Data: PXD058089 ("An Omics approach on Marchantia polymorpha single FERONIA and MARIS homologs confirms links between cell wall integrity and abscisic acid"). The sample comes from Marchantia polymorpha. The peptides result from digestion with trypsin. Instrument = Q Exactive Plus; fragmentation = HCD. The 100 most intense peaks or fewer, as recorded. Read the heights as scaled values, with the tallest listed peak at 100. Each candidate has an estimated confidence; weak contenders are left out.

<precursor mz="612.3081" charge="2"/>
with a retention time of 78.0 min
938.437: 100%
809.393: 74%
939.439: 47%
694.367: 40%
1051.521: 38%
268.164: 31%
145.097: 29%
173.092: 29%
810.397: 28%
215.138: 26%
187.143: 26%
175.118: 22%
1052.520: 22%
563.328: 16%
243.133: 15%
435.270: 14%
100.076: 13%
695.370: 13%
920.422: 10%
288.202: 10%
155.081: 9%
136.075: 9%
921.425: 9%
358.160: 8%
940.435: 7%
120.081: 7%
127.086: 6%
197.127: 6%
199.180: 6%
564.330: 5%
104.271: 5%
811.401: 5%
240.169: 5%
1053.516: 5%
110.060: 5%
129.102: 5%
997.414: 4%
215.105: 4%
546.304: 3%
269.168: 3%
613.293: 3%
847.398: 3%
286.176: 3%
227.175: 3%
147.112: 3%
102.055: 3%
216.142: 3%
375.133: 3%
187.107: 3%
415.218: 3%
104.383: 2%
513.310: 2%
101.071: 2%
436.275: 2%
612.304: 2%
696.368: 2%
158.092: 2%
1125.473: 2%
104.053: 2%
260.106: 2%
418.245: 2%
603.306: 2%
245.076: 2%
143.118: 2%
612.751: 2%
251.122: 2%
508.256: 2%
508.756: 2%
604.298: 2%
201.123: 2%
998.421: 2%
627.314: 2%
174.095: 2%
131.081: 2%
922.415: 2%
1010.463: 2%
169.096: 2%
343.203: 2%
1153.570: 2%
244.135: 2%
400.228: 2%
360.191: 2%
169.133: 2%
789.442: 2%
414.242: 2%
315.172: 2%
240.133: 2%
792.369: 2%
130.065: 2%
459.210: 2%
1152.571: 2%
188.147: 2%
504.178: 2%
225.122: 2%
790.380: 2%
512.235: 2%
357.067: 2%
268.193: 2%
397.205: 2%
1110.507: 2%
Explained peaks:
m/z 175.118: y1
m/z 288.202: y2
m/z 435.270: y3
m/z 563.328: y4
m/z 694.367: y5
m/z 809.393: y6
m/z 938.437: y7
m/z 1051.521: y8
m/z 1152.571: y9
m/z 173.092: b2
m/z 286.176: b3
m/z 415.218: b4
m/z 158.092: y1-NH3
m/z 418.245: y3-NH3
m/z 546.304: y4-NH3
m/z 792.369: y6-NH3
m/z 920.422: y7-H2O
m/z 155.081: b2-H2O
m/z 268.164: b3-H2O
m/z 397.205: b4-H2O
m/z 512.235: b5-H2O
m/z 145.097: a2
m/z 603.306: p-H2O++
m/z 612.304: p++
m/z 187.143: internal TI-CO
m/z 197.127: internal TI-H2O
m/z 215.138: internal TI
m/z 225.122: internal IE-H2O
m/z 243.133: internal IE
m/z 245.076: internal ED
m/z 260.106: internal MQ
m/z 358.160: internal IED
m/z 375.133: internal DMQ
m/z 459.210: internal TIED
m/z 504.178: internal EDMQ
m/z 101.071: Q immonium
m/z 102.055: E immonium
m/z 104.053: M immonium
m/z 120.081: F immonium
m/z 174.095: b2 13C
m/z 188.147: internal TI-CO 13C
m/z 216.142: internal TI 13C
m/z 244.135: internal IE 13C
m/z 269.168: b3-H2O 13C
m/z 436.275: y3 13C
m/z 564.330: y4 13C
m/z 695.370: y5 13C
m/z 696.368: y5 13C2
m/z 810.397: y6 13C
m/z 811.401: y6 13C2
m/z 921.425: y7-H2O 13C
m/z 939.439: y7 13C
m/z 940.435: y7 13C2
m/z 1052.520: y8 13C
m/z 1053.516: y8 13C2
m/z 1153.570: y9 13C
Proposed sequence: ATIEDMQFLR
Est. probability: 0.99
Chemical formula: C53H86N14O17S; Calculated mass: 1222.6016 Da; Precursor error: +0.0 ppm; Bond coverage: 9 of 9; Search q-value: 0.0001; Neutral mass: 1222.602 Da; Order not fixed by the main ion series: none
Apparently also in the isolation window: VDYGYGFFEK, 2+, precursor 612.78. Ions: y1 147.112, y5 627.314, y6 790.380, y7 847.398, y8 1010.463